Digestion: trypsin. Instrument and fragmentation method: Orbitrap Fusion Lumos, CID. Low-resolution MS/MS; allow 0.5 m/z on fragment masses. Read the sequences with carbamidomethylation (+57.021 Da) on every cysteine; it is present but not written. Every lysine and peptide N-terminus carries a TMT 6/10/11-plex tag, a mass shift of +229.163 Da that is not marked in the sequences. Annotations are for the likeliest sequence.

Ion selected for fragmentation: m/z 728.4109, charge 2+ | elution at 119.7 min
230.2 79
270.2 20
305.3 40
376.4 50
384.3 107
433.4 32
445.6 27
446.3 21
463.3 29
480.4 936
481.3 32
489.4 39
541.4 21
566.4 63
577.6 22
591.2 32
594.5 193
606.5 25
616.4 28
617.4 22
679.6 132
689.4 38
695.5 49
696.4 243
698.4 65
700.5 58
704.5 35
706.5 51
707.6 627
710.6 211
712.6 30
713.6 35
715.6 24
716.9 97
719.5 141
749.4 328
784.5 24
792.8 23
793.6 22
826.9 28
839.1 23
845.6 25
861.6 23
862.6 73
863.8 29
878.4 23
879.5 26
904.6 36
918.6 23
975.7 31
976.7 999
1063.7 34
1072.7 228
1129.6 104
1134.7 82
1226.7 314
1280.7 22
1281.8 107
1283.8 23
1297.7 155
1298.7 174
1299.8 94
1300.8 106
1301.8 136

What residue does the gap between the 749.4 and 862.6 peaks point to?
The peaks are 113.2 apart, matching leucine or isoleucine (L/I) with residue mass 113.1.

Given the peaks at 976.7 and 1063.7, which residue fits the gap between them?
The spacing of 87.0 matches serine (S), whose residue mass is 87.0.

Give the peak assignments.
y4 at 480.4 | y7 +PGD at 749.4 | y8 +L at 862.6 | y9 +L at 975.7 | y10 +P at 1072.7 | y11 +G at 1129.6 | b2 +PG at 384.3 | b4 +PL at 594.5 | b5 +L at 707.6 | b7 +PG at 861.6 | b8 +D at 976.7 | b9 +S at 1063.7 | b10 +A at 1134.7 | b11 +F at 1281.8 | y2-NH3 at 305.3 | y3-NH3 at 376.4 | y8-NH3 at 845.6 | a4 at 566.4 | a5 at 679.6 | precursor-H2O++ at 719.5

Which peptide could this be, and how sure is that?
PGPLLPGDSAFR - 99%

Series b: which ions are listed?
b2, b4, b5, b7, b8, b9, b10 and b11.

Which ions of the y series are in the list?
y4, y7, y8, y9, y10 and y11.